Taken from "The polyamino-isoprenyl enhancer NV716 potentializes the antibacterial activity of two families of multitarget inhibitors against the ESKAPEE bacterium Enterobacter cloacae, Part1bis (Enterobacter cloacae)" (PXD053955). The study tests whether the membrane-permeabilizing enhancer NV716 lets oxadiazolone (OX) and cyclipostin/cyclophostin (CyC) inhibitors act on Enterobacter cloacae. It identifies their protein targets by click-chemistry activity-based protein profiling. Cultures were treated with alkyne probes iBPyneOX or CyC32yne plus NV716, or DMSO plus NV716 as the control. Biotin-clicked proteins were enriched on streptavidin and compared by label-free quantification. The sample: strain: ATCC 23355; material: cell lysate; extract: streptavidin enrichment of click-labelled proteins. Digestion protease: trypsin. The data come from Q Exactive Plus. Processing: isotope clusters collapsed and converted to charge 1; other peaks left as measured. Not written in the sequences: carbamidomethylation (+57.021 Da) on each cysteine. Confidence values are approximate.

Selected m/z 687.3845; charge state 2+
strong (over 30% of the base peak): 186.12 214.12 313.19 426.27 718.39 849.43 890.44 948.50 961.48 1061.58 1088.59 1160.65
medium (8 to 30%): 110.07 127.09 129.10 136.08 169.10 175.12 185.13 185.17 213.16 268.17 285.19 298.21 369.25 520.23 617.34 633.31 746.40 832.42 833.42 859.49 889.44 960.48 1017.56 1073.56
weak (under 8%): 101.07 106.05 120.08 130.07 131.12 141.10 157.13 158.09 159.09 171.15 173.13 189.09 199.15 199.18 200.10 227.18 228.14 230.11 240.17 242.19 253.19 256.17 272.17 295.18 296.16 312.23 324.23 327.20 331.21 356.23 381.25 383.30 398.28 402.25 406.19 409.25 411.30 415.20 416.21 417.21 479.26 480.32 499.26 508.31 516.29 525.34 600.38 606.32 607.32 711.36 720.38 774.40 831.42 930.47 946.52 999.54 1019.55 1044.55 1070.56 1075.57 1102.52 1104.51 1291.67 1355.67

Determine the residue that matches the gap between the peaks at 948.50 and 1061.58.
It works out to 113.08, which fits leucine or isoleucine (L/I) (residue mass 113.08).

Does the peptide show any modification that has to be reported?
No reportable modification.

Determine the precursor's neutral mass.
M = (m/z − 1.00728) × 2 = 1372.754 Da.

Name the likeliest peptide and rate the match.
{"NVVLVMTTNAGVR": "99%"}

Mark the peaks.
175.12 -> y1; 331.21 -> y3; 402.25 -> y4; 516.29 -> y5; 617.34 -> y6; 718.39 -> y7; 849.43 -> y8; 948.50 -> y9; 1061.58 -> y10; 1160.65 -> y11; 214.12 -> b2; 313.19 -> b3; 426.27 -> b4; 525.34 -> b5; 158.09 -> y1-NH3; 499.26 -> y5-NH3; 831.42 -> y8-H2O; 416.21 -> y8-H2O++; 1044.55 -> y10-NH3; 295.18 -> b3-H2O; 296.16 -> b3-NH3; 409.25 -> b4-NH3; 508.31 -> b5-NH3; 186.12 -> a2; 285.19 -> a3; 398.28 -> a4; 171.15 -> VV-CO internal; 185.17 -> VL-CO internal; 199.15 -> VV internal; 213.16 -> VL internal; 228.14 -> AGV internal; 312.23 -> VVL internal; 411.30 -> VVLV internal